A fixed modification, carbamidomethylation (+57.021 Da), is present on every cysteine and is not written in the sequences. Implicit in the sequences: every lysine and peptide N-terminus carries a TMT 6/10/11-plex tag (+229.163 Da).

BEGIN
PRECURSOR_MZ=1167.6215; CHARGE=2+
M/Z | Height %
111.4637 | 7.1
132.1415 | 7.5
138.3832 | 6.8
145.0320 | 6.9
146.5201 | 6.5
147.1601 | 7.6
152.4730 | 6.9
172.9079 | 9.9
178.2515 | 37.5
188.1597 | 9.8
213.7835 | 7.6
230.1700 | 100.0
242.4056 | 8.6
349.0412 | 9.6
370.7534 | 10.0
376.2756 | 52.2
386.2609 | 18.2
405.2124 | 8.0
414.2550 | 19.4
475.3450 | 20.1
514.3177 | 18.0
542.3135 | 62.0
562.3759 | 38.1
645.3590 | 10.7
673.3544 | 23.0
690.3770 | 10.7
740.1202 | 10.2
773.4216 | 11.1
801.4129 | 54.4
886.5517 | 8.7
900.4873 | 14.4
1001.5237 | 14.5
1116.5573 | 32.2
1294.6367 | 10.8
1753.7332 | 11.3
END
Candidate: PSQMQVTDVQDNSISVK
Confidence: 0.99
Theoretical neutral mass: 2333.2303 Da; Precursor error: -0.8 ppm; Share of listed intensity explained: 71%; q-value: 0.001; Source protein: Fibronectin (FN1, P02751); Protein positions: 1636-1652; Order not shown by the fragments: P1-S2, V9-I14
Fragment assignments: cleaved tag 230.1700, b3 542.3135, b5 801.4129, y1 376.2756, y3 562.3759, b8 1116.5573, b4 673.3544, y2 475.3450, b2 414.2550, a2 386.2609, a3 514.3177, b7 1001.5237, b6 900.4873, a5 773.4216, a4 645.3590

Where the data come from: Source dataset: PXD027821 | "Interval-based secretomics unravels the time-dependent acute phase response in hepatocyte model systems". The sample is from Homo sapiens. Sample conditions: material: secretome (cell culture supernatant). enzyme=trypsin. Source instrument: Q Exactive.